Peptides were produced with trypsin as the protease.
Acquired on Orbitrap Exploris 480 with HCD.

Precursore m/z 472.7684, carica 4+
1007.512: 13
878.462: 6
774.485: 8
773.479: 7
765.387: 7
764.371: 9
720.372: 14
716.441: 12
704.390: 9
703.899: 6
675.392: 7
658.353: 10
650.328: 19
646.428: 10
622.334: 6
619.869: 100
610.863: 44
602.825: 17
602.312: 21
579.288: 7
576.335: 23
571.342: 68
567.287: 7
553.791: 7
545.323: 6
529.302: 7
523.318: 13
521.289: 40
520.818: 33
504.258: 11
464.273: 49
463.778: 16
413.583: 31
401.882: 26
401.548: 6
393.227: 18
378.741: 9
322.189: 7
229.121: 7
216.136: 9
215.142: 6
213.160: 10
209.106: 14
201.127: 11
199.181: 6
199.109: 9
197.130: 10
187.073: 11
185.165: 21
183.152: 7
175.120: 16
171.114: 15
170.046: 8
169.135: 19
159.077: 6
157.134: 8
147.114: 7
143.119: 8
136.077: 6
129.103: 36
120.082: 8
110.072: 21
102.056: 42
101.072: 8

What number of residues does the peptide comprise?
Length: 18 residues.

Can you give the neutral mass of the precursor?
1887.044 Da, calculated as (m/z − 1.00728) × 4.

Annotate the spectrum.
y1 +R 175.120, y5 529.302, y6 +E 658.353, y8^2+ +LR 464.273, y9^2+ +L 520.818, y10^2+ +T 571.342, y11^2+ +P 619.869, y11^3+ 413.583, b2 +HA 209.106, b3 +L 322.189, b4 +A 393.227, b6 +AG 521.289, b7 +E 650.328, y11-18^2+ 610.863, y12-18^2+ 675.392, y13-18^2+ 703.899, y13-17^2+ 704.390, a7 622.334, GE-28 internal 159.077, PT-28 internal 171.114, GE internal 187.073, TL-18 internal 197.130, PT internal 199.109, LS internal 201.127, TL internal 215.142, immonium E 102.056, immonium H 110.072

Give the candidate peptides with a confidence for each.
HALAAGEPTLLREPLSGR - 99%

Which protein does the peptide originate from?
Glucokinase (DEACI_0420, A0A8S0WLI4), residues 205 to 222.

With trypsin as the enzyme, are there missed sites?
1 altogether: after R12.